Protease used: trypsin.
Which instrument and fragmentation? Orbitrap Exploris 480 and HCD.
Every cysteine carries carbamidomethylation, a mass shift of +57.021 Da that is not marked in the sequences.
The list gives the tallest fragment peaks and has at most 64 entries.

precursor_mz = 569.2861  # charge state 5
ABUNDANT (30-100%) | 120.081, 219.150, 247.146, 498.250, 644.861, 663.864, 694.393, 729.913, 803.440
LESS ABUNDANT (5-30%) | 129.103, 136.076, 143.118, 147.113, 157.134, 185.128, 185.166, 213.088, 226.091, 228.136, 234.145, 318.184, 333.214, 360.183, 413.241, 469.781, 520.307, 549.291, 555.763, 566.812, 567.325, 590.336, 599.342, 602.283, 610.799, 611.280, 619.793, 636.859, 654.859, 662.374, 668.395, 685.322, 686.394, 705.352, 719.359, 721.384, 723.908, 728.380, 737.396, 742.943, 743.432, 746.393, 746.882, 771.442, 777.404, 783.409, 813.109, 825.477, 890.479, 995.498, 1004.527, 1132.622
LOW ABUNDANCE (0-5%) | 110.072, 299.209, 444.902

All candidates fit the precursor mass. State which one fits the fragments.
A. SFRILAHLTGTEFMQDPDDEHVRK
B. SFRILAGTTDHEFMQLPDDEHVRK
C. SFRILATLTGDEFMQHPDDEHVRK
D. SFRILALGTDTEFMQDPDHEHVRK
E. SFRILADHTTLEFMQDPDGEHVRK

The peptide is SFRILAHLTGTEFMQDPDDEHVRK (A).

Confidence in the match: firm, 99%
Assigned peaks: y1 +K = 147.11, y6 = 783.41, y8 +PD = 995.50, y8²⁺ = 498.25, y9²⁺ +D = 555.76, y10²⁺ +Q = 619.79, b7 = 825.48, b7²⁺ = 413.24, b8²⁺ +L = 469.78, b9²⁺ +T = 520.31, b11²⁺ +GT = 599.34, b12²⁺ +E = 663.86, b13²⁺ +F = 737.40, y1-H2O = 129.10, y10-NH3²⁺ = 611.28, b11-H2O²⁺ = 590.34, b12-H2O²⁺ = 654.86, immonium H = 110.07, immonium F = 120.08